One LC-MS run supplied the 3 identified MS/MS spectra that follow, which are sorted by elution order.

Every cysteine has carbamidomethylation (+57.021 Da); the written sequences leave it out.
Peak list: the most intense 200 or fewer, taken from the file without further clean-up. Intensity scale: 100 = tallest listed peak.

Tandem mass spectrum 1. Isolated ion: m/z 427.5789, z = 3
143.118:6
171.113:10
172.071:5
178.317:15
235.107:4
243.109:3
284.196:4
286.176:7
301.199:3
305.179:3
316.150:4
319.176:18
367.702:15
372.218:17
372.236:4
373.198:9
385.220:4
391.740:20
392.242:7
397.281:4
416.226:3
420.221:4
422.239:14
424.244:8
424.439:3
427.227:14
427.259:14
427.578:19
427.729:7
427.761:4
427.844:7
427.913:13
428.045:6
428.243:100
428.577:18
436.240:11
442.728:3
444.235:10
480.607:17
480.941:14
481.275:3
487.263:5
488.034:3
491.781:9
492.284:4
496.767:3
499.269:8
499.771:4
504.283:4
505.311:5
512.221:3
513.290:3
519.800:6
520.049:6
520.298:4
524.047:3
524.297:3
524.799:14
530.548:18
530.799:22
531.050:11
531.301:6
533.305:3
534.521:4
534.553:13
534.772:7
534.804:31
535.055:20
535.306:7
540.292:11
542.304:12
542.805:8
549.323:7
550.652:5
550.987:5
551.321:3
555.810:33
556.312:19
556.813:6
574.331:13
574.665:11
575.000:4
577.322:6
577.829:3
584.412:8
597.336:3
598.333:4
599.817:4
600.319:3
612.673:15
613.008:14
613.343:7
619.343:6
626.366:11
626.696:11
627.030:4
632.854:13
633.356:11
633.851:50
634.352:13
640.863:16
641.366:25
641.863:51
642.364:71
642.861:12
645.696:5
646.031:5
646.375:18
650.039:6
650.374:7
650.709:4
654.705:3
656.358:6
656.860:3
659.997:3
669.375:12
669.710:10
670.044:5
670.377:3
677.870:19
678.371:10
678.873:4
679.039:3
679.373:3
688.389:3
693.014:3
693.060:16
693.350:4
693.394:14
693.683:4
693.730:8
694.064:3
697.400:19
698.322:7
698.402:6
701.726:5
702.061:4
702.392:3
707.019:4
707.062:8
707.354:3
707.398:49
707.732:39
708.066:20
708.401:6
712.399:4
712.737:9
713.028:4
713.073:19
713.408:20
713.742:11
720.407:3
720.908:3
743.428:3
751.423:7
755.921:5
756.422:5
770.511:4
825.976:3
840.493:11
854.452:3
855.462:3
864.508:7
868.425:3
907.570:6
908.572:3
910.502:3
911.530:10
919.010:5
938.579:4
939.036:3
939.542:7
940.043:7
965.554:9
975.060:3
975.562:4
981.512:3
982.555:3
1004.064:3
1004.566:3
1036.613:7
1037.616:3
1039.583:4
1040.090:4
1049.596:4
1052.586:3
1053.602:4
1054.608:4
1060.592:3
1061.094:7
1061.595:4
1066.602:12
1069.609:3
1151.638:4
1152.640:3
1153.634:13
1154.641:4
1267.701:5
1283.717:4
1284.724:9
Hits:
1. AVILLGSVHEDK | 90%
Matched intensity: 10%
Neutral mass: 1279.715 Da
Residues the ladder does not order: L5-G6, S7-V8
Annotation: a2 143.118; b2 171.113; b3 284.196; b4 397.281; parent+++ 427.578; y8++ 442.728; y9++ 499.269; y9++ isotope 499.771; z4 512.221; y10++ 555.810; y10++ isotope 556.312; y10++ 2nd isotope 556.813; c6 584.412; z11++ 597.336; parent++ 640.863; z6 698.322; c8 770.511; z8 868.425; c9 907.570; c9 isotope 908.572; z9 981.512; c10 1036.613; c10 isotope 1037.616; c11 1151.638; c11 isotope 1152.640
Likely also present: AFHALPPLTTSK (3+), giving y4 436.240; b5 540.292; y5 549.323; y6 646.375; y7 743.428

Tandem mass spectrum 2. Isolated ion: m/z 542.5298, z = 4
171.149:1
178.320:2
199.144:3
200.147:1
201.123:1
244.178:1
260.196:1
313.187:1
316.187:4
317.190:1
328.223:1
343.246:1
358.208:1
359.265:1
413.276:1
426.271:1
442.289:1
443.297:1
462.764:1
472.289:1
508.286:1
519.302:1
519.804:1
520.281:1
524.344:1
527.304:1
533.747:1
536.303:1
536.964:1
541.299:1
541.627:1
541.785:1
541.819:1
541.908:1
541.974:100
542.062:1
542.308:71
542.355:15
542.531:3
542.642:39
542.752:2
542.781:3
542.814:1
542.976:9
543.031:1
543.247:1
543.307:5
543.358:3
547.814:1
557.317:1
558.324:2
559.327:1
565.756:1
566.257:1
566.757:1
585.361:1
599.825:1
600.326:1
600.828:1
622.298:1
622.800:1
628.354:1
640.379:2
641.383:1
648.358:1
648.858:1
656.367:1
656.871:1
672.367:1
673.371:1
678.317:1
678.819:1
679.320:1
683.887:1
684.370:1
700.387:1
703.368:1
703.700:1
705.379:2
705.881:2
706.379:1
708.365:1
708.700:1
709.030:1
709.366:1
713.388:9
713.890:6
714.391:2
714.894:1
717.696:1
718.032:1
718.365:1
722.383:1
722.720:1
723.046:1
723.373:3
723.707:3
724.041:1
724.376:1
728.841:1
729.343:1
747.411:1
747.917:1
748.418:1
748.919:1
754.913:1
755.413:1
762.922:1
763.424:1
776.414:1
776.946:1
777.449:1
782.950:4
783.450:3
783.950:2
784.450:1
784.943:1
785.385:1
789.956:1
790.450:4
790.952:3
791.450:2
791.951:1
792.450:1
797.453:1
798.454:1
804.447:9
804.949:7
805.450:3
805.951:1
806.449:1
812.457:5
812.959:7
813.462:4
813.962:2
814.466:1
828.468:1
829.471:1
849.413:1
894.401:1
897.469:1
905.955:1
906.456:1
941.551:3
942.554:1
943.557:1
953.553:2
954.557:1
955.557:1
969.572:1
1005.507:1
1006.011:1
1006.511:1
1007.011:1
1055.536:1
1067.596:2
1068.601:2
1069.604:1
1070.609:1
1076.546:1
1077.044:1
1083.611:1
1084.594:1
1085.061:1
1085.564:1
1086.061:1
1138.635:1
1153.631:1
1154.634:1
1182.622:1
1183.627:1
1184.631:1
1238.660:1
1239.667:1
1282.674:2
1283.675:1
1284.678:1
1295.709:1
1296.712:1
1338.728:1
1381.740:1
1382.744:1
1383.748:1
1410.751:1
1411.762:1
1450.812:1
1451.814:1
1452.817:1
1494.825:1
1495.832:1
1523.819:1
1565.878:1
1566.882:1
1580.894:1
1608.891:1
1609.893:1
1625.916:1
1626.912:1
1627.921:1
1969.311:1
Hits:
1. KPDLQITQLGYGPMHPDTR | 90%
Matched intensity: 4%
Neutral mass: 2166.090 Da
Residues the ladder does not order: K1-D3, G12-P13, M14-P16, D17-T18
Annotation: a3 313.187; c3 358.208; b8++ 462.764; b9++ 519.302; b9++ isotope 519.804; parent++++ 542.531; parent++++ isotope 542.781; parent++++ 2nd isotope 543.031; b10++ 547.814; y10++ 565.756; y10++ isotope 566.257; y10++ 2nd isotope 566.757; y11++ 622.298; y11++ isotope 622.800; z12++ 678.317; z12++ isotope 678.819; z12++ 2nd isotope 679.320; z13++ 728.841; z13++ isotope 729.343; z14++ 785.385; z15++ 849.413; z8 894.401; c16++ 897.469; z16++ 905.955; z16++ isotope 906.456; c18++ 1005.507; c18++ isotope 1006.011; c18++ 2nd isotope 1006.511; c18++ 3rd isotope 1007.011; b13 1411.762
Likely also present: VVNIDNRLDPEVLK (3+), giving b2 199.144; y2 260.196; y3 359.265; b4 426.271; b5 541.299; y5 585.361; y6 700.387; y8 969.572; y9 1083.611

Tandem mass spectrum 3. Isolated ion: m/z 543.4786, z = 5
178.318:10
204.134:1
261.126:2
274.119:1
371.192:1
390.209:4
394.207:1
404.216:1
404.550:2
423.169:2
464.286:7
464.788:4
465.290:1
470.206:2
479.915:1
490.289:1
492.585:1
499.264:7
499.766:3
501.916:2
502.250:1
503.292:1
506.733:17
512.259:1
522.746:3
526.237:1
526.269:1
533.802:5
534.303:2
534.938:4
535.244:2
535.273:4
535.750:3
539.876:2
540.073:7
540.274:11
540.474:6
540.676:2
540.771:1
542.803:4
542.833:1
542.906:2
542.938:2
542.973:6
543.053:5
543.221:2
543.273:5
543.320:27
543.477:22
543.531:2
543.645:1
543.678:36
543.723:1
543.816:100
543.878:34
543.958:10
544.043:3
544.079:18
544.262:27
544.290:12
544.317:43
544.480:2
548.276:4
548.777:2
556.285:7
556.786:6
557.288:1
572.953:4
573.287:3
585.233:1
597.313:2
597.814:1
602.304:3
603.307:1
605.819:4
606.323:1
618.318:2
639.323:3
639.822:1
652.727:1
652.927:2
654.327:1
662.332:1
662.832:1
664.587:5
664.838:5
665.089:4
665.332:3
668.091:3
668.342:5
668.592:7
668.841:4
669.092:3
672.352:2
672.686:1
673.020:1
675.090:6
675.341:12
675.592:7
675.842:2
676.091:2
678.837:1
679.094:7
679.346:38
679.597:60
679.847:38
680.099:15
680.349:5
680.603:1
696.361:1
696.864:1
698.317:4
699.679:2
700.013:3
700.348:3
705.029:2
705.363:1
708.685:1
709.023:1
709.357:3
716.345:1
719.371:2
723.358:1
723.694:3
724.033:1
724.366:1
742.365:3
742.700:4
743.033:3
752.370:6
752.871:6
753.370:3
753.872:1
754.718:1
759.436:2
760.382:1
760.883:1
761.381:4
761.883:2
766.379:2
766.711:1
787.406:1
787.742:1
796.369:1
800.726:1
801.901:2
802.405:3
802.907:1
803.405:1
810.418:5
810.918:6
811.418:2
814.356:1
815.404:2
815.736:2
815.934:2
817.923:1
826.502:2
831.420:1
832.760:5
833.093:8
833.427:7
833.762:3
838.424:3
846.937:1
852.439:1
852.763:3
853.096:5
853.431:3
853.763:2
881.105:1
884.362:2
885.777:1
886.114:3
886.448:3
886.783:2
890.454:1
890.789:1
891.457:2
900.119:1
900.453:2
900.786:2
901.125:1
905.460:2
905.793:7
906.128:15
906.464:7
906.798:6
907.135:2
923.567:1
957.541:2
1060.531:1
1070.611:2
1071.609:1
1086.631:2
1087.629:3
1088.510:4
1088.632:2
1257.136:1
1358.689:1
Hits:
1. GSGHVFNLGHGITPEVNPEHAGAFLR | 99%
Matched intensity: 33%
Neutral mass: 2712.357 Da
Residues the ladder does not order: G1-G3, H4-F6, L8-H10, P18-H20, A23-L25
Annotation: y10+++ 371.192; y11+++ 404.216; y11+++ isotope 404.550; z4 490.289; y9++ 499.264; y9++ isotope 499.766; b15+++ 501.916; b15+++ isotope 502.250; c10++ 512.259; b16+++ 534.938; b16+++ isotope 535.273; parent-H2O^5 539.876; parent-NH3^5 540.073; parent-NH3^5 isotope 540.274; parent-NH3^5 2nd isotope 540.474; parent-NH3^5 3rd isotope 540.676; parent^5 543.477; parent^5 isotope 543.678; parent^5 2nd isotope 543.878; parent^5 3rd isotope 544.079; z10++ 548.276; z10++ isotope 548.777; y10++ 556.285; y10++ isotope 556.786; y10++ 2nd isotope 557.288; b17+++ 572.953; b17+++ isotope 573.287; c12++ 597.313; c12++ isotope 597.814; c6 602.304; c6 isotope 603.307; y11++ 605.819; y11++ isotope 606.323; b13++ 639.323; b13++ isotope 639.822; z12++ 662.332; z12++ isotope 662.832; parent++++ 679.094; c14++ 696.361; c14++ isotope 696.864; c20+++ 699.679; c20+++ isotope 700.013; c20+++ 2nd isotope 700.348; z20+++ 705.029; z20+++ isotope 705.363; c7 716.345; c21+++ 723.358; c21+++ isotope 723.694; c21+++ 2nd isotope 724.033; c21+++ 3rd isotope 724.366; c22+++ 742.365; c22+++ isotope 742.700; c22+++ 2nd isotope 743.033; b15++ 752.370; b15++ isotope 752.871; b15++ 2nd isotope 753.370; b15++ 3rd isotope 753.872; c15++ 760.883; z14++ 761.381; z14++ isotope 761.883; b16++ 801.901; b16++ isotope 802.405; b16++ 2nd isotope 802.907; b16++ 3rd isotope 803.405; c16++ 810.418; c16++ isotope 810.918; c16++ 2nd isotope 811.418; z15++ 817.923; z23+++ 832.760; z23+++ isotope 833.093; z23+++ 2nd isotope 833.427; z23+++ 3rd isotope 833.762; c25+++ 852.763; c25+++ isotope 853.096; c25+++ 2nd isotope 853.431; c25+++ 3rd isotope 853.763

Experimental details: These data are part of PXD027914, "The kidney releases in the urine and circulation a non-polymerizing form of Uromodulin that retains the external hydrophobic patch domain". Sample details: organism: Homo sapiens; method: Orbitrap Fusion Lumos, trypsin digest, EThcD. Proteolysis: trypsin. The fragmentation method was EThcD.